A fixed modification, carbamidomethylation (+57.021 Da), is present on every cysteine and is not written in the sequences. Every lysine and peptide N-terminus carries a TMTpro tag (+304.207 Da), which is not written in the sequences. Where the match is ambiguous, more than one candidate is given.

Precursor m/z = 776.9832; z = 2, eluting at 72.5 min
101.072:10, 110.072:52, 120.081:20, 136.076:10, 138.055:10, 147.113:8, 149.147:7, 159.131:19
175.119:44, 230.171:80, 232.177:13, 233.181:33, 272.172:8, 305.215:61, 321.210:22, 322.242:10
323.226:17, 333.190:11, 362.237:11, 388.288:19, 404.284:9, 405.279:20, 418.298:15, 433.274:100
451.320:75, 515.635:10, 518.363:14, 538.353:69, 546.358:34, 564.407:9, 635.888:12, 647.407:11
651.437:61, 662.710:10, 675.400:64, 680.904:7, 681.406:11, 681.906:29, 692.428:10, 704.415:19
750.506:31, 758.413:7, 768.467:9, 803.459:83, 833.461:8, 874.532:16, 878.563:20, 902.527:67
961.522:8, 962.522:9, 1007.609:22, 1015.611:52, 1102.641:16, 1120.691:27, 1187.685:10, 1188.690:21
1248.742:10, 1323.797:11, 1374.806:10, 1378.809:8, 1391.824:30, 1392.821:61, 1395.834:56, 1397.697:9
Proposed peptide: QLEQVLSK
How sure: 99%
Intensity explained: 52%; Cleavages seen: 7 of 7; Source protein: Transcription factor IIIB 90 kDa subunit (BRF1, Q92994); Neutral mass: 1551.952 Da; Order not fixed by the main ion series: none
Labelled peaks: [(433.27, "b1"), (803.46, "b4"), (451.32, "y1"), (538.35, "y2"), (902.53, "b5"), (675.40, "b3"), (651.44, "y3"), (305.22, "whole tag"), (1015.61, "b6"), (546.36, "b2"), (750.51, "y4"), (1120.69, "y7"), (1007.61, "y6"), (878.56, "y5"), (405.28, "a1"), (1102.64, "b7"), (874.53, "a5"), (518.36, "a2"), (647.41, "a3"), (101.07, "immonium Q"), (768.47, "prec-NH3 2+")]

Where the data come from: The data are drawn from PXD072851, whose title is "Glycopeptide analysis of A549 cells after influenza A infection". Proteolytic enzyme: trypsin. Fragmentation type: HCD.